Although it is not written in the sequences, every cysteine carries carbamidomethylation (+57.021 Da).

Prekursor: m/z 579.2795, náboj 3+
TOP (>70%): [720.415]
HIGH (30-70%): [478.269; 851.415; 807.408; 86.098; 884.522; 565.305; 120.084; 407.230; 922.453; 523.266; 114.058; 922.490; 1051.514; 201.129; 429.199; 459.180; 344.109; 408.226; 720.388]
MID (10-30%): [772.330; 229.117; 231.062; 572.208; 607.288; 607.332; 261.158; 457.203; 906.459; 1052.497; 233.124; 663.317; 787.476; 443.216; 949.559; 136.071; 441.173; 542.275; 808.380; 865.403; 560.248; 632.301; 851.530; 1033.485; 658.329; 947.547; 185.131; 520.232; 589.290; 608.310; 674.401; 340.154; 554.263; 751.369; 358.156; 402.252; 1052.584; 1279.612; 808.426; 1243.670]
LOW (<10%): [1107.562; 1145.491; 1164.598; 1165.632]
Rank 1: [Acetyl]-ADDIDIEAMLEAPYK [high, 99%]
Mods: acetylation on the N-terminus
Calculated monoisotopic mass: 1734.8022 Da
Error: +8.3 ppm
Matched intensity: 23%
Bond coverage: 8 of 14
From protein: RNA-binding protein 39 (RBM39, Q14498)
Protein's organism: Homo sapiens
Observed mass: 1734.817 Da
Identified fragments: 86.10 = imm L/I, 344.11 = b3, 407.23 = y3, 429.20 = int. DIEA, 478.27 = y4, 589.29 = y5-H2O, 720.39 = y6, 922.45 = y8, 1033.49 = y9-H2O, 1051.51 = y9, 1164.60 = y10, 1279.61 = y11

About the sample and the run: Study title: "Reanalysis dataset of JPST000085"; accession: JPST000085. The sample was obtained from Homo sapiens. Recorded for this sample: strain: 585A1 induced pluripotent stem cell line; material: cells. Digest: trypsin. The instrument was TripleTOF 5600.